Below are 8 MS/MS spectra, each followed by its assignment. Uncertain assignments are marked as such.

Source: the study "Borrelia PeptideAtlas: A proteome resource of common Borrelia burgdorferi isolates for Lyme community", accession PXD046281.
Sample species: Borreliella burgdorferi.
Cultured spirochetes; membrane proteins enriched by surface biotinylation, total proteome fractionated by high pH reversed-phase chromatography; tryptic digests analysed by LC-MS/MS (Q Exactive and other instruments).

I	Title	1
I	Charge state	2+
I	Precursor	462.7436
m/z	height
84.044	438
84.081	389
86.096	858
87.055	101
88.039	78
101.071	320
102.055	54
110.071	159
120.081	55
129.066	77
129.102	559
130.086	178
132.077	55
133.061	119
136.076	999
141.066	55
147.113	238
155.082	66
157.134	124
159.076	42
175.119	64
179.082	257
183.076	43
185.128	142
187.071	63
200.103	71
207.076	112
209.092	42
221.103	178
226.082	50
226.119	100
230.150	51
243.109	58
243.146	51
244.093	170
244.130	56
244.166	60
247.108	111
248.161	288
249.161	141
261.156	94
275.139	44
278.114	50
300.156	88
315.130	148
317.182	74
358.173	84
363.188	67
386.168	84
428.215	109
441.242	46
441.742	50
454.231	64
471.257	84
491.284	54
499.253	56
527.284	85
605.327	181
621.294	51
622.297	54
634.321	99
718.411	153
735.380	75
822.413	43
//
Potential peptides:
* [Acetyl]-YLNKDTK isolated at M+1	0.90
Molecular formula: C41H66N10O14
Bonds covered: 6 of 6
Order not shown by the fragments: none
Assigned peaks: 84.081 [immonium K-NH3]; 86.096 [immonium L/I]; 87.055 [immonium N]; 88.039 [immonium D]; 129.102 [y1-H2O]; 130.086 [y1-NH3]; 136.076 [immonium Y]; 147.113 [y1]; 230.150 [y2-H2O]; 248.161 [y2]; 358.173 [internal-NKD]; 363.188 [y3]; 471.257 [internal-LNKD]; 491.284 [y4]; 605.327 [y5]; 718.411 [y6]

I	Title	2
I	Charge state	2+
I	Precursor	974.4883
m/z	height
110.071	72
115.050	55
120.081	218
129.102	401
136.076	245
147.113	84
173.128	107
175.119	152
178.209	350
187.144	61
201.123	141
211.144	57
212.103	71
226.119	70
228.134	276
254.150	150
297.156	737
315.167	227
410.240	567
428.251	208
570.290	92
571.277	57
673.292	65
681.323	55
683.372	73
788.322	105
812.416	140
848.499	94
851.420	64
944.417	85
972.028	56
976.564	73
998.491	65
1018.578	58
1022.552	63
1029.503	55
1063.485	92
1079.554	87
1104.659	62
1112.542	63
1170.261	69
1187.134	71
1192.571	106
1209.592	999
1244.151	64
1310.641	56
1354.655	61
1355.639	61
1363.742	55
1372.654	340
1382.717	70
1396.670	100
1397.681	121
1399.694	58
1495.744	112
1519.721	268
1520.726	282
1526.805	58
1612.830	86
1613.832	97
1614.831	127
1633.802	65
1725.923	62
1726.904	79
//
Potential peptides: none found

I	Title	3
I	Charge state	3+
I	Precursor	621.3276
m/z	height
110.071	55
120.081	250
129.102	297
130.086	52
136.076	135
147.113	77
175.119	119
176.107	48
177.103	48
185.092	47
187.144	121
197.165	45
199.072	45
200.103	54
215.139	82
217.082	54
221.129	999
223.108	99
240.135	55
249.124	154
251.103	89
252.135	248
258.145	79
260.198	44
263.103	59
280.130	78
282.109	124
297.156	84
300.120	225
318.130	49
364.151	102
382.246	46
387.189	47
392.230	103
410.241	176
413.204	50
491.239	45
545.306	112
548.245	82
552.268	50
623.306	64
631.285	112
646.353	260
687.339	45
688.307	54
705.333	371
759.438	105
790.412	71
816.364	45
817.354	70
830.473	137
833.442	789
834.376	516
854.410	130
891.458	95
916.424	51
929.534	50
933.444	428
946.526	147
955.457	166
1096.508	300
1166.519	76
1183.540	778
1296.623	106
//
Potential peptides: none found

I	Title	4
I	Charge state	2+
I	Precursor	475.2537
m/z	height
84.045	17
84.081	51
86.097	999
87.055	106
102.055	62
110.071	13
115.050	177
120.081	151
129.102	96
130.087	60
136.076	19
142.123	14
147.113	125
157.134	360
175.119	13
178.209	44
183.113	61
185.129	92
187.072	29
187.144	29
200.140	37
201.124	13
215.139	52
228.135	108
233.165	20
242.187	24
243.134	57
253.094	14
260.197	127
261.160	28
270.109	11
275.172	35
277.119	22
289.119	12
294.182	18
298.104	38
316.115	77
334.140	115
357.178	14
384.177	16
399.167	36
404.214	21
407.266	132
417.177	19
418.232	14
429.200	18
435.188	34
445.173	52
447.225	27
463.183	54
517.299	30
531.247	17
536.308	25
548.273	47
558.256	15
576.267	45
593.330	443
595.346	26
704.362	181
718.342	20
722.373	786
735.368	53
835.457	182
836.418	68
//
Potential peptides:
* [Acetyl]-AIEGEFLK isolated at M+1	0.90
Molecular formula: C44H69N9O14
Bonds covered: 7 of 7
Order not shown by the fragments: none
Assigned peaks: 84.045 [immonium E-H2O]; 84.081 [immonium K-NH3]; 86.097 [immonium L/I]; 102.055 [immonium E]; 120.081 [immonium F]; 129.102 [y1-H2O]; 130.087 [y1-NH3]; 147.113 [y1]; 187.072 [internal-EG]; 215.139 [internal-IE-CO]; 233.165 [internal-FL-CO]; 242.187 [y2-H2O]; 243.134 [internal-IE]; 260.197 [y2]; 261.160 [internal-FL]; 277.119 [internal-EF]; 298.104 [internal-EGE-H2O]; 316.115 [internal-EGE]; 334.140 [internal-GEF]; 407.266 [y3]; 418.232 [y7 2+]; 429.200 [internal-IEGE]; 447.225 [internal-GEFL]; 463.183 [internal-EGEF]; 536.308 [y4]; 593.330 [y5]; 704.362 [y6-H2O]; 722.373 [y6]; 835.457 [y7]

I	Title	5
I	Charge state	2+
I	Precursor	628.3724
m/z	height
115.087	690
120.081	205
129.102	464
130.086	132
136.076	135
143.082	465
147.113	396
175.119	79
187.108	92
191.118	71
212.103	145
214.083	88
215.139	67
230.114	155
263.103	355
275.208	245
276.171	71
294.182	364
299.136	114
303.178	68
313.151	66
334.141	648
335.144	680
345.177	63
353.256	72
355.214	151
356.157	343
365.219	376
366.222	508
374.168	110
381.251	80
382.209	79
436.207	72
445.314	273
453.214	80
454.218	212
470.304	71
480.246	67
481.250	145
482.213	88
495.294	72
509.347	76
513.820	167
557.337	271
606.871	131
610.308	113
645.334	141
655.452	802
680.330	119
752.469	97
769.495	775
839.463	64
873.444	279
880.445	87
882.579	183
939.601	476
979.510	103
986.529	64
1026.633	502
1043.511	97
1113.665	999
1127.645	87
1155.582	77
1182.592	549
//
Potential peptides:
* [Acetyl]-VSSGINPIGIKK isolated at M+1	0.90
Molecular formula: C56H99N15O17
Bonds covered: 9 of 11
Order not shown by the fragments: P7-I8, G9-I10
Assigned peaks: 129.102 [y1-H2O]; 130.086 [y1-NH3]; 147.113 [y1]; 275.208 [y2]; 345.177 [internal-SSGI]; 381.251 [internal-PIGI]; 382.209 [internal-GINP]; 445.314 [y4]; 470.304 [y9 2+]; 509.347 [internal-PIGIK]; 513.820 [y10 2+]; 557.337 [y11 2+]; 655.452 [y6]; 680.330 [b7-NH3]; 752.469 [y7-NH3]; 769.495 [y7]; 882.579 [y8]; 939.601 [y9]; 1026.633 [y10]; 1113.665 [y11]

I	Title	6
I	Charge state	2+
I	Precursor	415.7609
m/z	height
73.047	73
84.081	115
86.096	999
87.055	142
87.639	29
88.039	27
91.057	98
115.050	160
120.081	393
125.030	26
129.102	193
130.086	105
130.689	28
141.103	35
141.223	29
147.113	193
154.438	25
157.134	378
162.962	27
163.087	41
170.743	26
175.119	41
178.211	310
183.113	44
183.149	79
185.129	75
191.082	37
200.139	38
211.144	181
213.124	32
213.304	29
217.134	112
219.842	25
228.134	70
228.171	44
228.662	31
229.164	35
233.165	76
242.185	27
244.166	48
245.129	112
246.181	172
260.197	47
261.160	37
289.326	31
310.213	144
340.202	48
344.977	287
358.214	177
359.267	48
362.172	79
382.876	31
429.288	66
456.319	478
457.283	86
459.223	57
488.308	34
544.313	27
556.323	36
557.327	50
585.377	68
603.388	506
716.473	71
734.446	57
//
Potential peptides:
* [Acetyl]-AIFPLVK isolated at M+1	0.90
Molecular formula: C42H68N8O9
Bonds covered: 6 of 6
Order not shown by the fragments: none
Assigned peaks: 84.081 [immonium K-NH3]; 86.096 [immonium L/I]; 120.081 [immonium F]; 129.102 [y1-H2O]; 130.086 [y1-NH3]; 147.113 [y1]; 183.149 [internal-PL-CO]; 211.144 [internal-PL]; 217.134 [internal-FP-CO]; 228.171 [y2-H2O]; 228.662 [y4 2+]; 233.165 [internal-IF-CO]; 245.129 [internal-FP]; 246.181 [y2]; 261.160 [internal-IF]; 310.213 [internal-PLV]; 358.214 [internal-IFP]; 359.267 [y3]; 456.319 [y4]; 457.283 [internal-FPLV]; 603.388 [y5]; 716.473 [y6]

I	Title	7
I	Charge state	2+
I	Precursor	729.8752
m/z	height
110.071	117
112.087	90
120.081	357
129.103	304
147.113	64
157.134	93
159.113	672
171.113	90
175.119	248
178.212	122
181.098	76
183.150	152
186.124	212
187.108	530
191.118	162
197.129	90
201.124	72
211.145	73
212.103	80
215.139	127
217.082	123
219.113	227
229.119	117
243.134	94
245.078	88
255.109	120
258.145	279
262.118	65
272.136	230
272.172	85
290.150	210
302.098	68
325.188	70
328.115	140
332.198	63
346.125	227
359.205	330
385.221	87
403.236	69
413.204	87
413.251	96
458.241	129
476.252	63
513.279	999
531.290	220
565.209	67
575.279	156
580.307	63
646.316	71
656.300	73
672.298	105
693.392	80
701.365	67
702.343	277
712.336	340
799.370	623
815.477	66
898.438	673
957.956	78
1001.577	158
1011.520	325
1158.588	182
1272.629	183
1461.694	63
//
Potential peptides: not identified

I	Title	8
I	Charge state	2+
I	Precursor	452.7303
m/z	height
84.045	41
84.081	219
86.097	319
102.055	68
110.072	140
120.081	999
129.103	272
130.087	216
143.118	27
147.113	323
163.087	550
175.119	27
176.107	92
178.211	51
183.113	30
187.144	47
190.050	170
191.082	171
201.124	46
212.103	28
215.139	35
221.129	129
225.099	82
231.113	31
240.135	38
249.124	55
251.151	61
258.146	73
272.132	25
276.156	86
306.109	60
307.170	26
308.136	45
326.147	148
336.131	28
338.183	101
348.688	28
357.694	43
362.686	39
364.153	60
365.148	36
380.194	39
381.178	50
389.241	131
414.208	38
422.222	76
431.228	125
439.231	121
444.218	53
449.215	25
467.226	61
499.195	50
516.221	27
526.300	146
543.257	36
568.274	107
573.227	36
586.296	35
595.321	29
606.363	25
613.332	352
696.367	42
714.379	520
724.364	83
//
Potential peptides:
* [Acetyl]-FTSHLEK isolated at M+1	0.90
Molecular formula: C41H62N10O13
Bonds covered: 6 of 6
Order not shown by the fragments: none
Assigned peaks: 84.045 [immonium E-H2O]; 84.081 [immonium K-NH3]; 86.097 [immonium L/I]; 102.055 [immonium E]; 110.072 [immonium H]; 120.081 [immonium F]; 129.103 [y1-H2O]; 130.087 [y1-NH3]; 147.113 [y1]; 225.099 [internal-SH]; 251.151 [internal-HL]; 258.146 [y2-H2O]; 276.156 [y2]; 307.170 [y5 2+]; 308.136 [internal-TSH-H2O]; 326.147 [internal-TSH]; 338.183 [internal-SHL]; 348.688 [y6-H2O 2+]; 357.694 [y6 2+]; 380.194 [internal-HLE]; 389.241 [y3]; 439.231 [internal-TSHL]; 467.226 [internal-SHLE]; 526.300 [y4]; 595.321 [y5-H2O]; 613.332 [y5]; 696.367 [y6-H2O]; 714.379 [y6]